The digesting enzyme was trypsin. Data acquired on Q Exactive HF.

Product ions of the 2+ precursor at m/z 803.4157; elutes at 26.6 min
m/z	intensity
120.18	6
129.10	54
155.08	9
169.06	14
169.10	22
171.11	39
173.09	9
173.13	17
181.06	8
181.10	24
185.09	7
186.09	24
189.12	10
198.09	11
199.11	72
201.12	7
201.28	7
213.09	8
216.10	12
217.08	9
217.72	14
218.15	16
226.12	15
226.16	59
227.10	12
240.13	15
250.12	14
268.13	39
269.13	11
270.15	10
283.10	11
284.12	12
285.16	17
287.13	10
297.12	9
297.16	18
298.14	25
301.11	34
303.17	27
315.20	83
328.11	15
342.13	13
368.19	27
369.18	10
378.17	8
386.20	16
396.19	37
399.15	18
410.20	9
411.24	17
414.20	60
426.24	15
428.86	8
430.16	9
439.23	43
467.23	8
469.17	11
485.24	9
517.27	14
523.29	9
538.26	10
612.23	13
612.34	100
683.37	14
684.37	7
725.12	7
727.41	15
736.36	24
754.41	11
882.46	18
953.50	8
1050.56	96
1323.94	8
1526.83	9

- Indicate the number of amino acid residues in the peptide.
  It has 18 residues.

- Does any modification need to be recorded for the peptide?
  No, there is none to report.

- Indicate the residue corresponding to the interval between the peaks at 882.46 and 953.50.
  The distance between the peaks is 71.04, which fits the residue mass of alanine (A), 71.04.

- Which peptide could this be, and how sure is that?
  AAPTSQPAGAAAPAEPKA (confident, 99%)

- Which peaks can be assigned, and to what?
  612.34,y(6)
1050.56,y(12)
315.20,y(3)
414.20,internal PTSQ
439.23,internal PAGAAA
368.19,internal PAGAA
298.14,internal PAE
882.46,y(10)
297.16,internal QPA
218.15,y(2)
426.24,y(4)-H2O
226.12,internal PAG
240.13,b(3)
683.37,y(7)
517.27,y(12)-NH3++
754.41,y(8)
270.15,internal APT
538.26,b(6)-H2O
410.20,b(5)-H2O
523.29,internal PAEPK
953.50,y(11)
201.12,y(2)-NH3

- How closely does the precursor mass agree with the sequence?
  Calculation gives m/z 803.4152, hence an error of +0.6 ppm.

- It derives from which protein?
  Actin cytoskeleton protein (VIP1), putative (AFUA_2G10030, Q4X1G7, Aspergillus fumigatus), residues 248 to 265 (not unique: other genes encoding it, 1).